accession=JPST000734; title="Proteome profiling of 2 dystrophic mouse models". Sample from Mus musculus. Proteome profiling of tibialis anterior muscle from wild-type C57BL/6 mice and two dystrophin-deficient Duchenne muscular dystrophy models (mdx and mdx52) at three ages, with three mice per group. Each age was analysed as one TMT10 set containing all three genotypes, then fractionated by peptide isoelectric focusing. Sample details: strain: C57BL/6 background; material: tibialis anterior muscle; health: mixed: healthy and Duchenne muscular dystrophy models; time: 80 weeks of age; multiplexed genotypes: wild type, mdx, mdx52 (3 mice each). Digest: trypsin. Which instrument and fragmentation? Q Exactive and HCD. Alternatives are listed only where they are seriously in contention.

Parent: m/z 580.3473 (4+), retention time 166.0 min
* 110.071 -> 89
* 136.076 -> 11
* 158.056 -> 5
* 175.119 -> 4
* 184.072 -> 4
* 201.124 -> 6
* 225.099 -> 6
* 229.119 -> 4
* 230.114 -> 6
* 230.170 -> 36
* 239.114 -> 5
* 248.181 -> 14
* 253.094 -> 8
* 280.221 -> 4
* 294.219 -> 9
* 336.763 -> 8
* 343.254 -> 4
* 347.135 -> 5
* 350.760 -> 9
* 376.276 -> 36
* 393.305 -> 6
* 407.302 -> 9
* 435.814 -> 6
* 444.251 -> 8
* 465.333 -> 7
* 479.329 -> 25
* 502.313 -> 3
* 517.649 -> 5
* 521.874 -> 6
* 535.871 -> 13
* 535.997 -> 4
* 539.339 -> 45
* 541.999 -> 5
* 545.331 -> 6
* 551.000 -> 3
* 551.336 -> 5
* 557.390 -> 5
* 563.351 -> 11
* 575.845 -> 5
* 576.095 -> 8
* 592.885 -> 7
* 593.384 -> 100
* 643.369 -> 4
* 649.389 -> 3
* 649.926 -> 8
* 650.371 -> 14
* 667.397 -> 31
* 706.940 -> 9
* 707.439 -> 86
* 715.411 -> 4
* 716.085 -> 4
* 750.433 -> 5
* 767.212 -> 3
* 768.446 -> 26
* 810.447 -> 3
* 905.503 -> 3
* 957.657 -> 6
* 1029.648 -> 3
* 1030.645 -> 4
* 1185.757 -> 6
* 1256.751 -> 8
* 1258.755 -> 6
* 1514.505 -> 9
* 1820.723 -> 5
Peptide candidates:
  (tmt)-K(tmt)LLGSIDIDHTQYK(tmt) - 0.99
PTMs: a TMT 6/10/11-plex tag on the N-terminus, a TMT 6/10/11-plex tag on K1 and a TMT 6/10/11-plex tag on K14; Chemical formula: C97[13C]12H179N22[15N]3O29; Calculated monoisotopic mass: 2317.3614 Da; Bond coverage: 13 of 13; Neutral mass: 2317.360 Da; Residues the ladder does not order: none
Peak assignments:
* 110.071 -> 89 <H immonium>
* 136.076 -> 11 <Y immonium>
* 158.056 -> 5 <?>
* 175.119 -> 4 <?>
* 184.072 -> 4 <?>
* 201.124 -> 6 <internal SI>
* 225.099 -> 6 <internal DH-28>
* 229.119 -> 4 <internal ID>
* 230.114 -> 6 <internal TQ>
* 230.170 -> 36 <intact tag>
* 239.114 -> 5 <internal HT>
* 248.181 -> 14 <?>
* 253.094 -> 8 <internal DH>
* 280.221 -> 4 <?>
* 294.219 -> 9 <b1^2>
* 336.763 -> 8 <?>
* 343.254 -> 4 <?>
* 347.135 -> 5 <?>
* 350.760 -> 9 <b2^2>
* 376.276 -> 36 <y1>
* 393.305 -> 6 <?>
* 407.302 -> 9 <b3^2>
* 435.814 -> 6 <b4^2>
* 444.251 -> 8 <y5-18^2>
* 465.333 -> 7 <?>
* 479.329 -> 25 <b5^2>
* 502.313 -> 3 <?>
* 517.649 -> 5 <b10^3>
* 521.874 -> 6 <?>
* 535.871 -> 13 <b6^2>
* 535.997 -> 4 <?>
* 539.339 -> 45 <y2>
* 541.999 -> 5 <?>
* 545.331 -> 6 <?>
* 551.000 -> 3 <?>
* 551.336 -> 5 <b11^3>
* 557.390 -> 5 <?>
* 563.351 -> 11 <?>
* 575.845 -> 5 <p-18^4>
* 576.095 -> 8 <p-17^4>
* 592.885 -> 7 <?>
* 593.384 -> 100 <b7^2>
* 643.369 -> 4 <?>
* 649.389 -> 3 <y3-18>
* 649.926 -> 8 <b8^2>
* 650.371 -> 14 <y3-17>
* 667.397 -> 31 <y3>
* 706.940 -> 9 <?>
* 707.439 -> 86 <b9^2>
* 715.411 -> 4 <?>
* 716.085 -> 4 <?>
* 750.433 -> 5 <y4-18>
* 767.212 -> 3 <?>
* 768.446 -> 26 <y4>
* 810.447 -> 3 <?>
* 905.503 -> 3 <y5>
* 957.657 -> 6 <b5>
* 1029.648 -> 3 <?>
* 1030.645 -> 4 <?>
* 1185.757 -> 6 <b7>
* 1256.751 -> 8 <?>
* 1258.755 -> 6 <?>
* 1514.505 -> 9 <?>
* 1820.723 -> 5 <?>